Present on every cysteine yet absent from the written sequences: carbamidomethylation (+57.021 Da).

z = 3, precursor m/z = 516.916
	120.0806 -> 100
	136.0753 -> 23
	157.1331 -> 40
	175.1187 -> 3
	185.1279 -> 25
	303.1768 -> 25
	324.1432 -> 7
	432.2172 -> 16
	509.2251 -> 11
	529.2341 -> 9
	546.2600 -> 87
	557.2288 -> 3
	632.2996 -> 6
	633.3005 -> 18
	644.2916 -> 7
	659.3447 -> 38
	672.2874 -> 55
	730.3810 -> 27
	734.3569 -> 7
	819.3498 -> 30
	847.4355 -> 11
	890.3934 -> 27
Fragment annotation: y1 (175.1187), y3 (303.1768), y4 (432.2172), y5 (546.2600), y6 (659.3447), y7 (730.3810), b2 (324.1432), b5 (509.2251), b6 (672.2874), b7 (819.3498), b8 (890.3934), y5-NH3 (529.2341), a6 (644.2916), int(AI-CO) (157.1331), int(AI) (185.1279), immonium F (120.0806), immonium Y (136.0753)
First choice: HWGAGYFAINEAGR - very strong, 99%
Elemental formula: C71H97N21O19 | Theoretical neutral mass: 1547.7270 Da | Matched intensity: 92% | Bond coverage: 9 of 13 | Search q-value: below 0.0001 | Protein: Biosynthetic arginine decarboxylase (speA, Q88QC7) | Position in protein: 27-40 | Observed mass: 1547.726 Da

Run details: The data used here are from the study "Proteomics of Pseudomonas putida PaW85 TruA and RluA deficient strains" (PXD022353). Material from Pseudomonas putida KT2440 was analysed. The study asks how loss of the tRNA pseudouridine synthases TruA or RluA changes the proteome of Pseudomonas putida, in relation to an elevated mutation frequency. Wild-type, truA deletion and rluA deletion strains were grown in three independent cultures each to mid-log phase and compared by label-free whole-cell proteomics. Enzyme: trypsin. Mass spectrometer: LTQ Orbitrap XL.